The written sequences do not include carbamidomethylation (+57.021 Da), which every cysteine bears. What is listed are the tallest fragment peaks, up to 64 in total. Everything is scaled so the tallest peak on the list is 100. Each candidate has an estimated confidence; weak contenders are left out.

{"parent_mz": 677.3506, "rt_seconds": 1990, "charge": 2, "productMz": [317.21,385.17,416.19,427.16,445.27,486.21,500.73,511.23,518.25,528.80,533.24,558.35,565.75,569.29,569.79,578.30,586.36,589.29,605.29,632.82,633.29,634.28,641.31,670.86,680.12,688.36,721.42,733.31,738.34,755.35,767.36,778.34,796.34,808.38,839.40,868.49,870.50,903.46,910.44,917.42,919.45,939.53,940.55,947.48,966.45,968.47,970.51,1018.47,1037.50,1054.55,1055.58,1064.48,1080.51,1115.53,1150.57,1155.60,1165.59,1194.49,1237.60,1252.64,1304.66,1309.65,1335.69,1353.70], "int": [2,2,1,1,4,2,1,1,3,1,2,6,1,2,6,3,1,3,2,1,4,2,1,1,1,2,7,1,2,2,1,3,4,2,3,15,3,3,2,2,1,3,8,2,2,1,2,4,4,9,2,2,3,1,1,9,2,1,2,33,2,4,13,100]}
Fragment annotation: 317.21 is y3+, 385.17 is int. PTDA, 445.27 is y5+, 486.21 is b5+, 558.35 is y6+, 569.29 is y11-H2O++, 569.79 is y11-NH3++, 578.30 is y11++, 605.29 is a6+, 633.29 is b6+, 721.42 is y7+, 778.34 is b7-H2O+, 796.34 is b7+, 868.49 is y8+, 939.53 is y9+, 966.45 is b9+, 1037.50 is b10+, 1054.55 is y10+, 1150.57 is b11+, 1155.60 is y11+, 1252.64 is y12+, 1353.70 is precursor+
Sequences that fit:
#1 TPTDAFYLGALGK, 99%
Molecular formula: C63H96N14O19
Theoretical neutral mass: 1352.6976 Da
Bonds covered: 11 of 12
Taxon: Periconia digitata
Measured neutral mass: 1352.687 Da
Peptide ends: one end was not made by the enzyme
Stretches of unproven order: G12-K13

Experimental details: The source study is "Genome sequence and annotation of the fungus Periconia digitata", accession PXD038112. The sample derives from Periconia digitata. Recorded for this sample: strain: Y3 (CNCM I-4278); material: mycelium. The digesting enzyme was trypsin. The mass spectrometer used for acquisition was timsTOF Pro.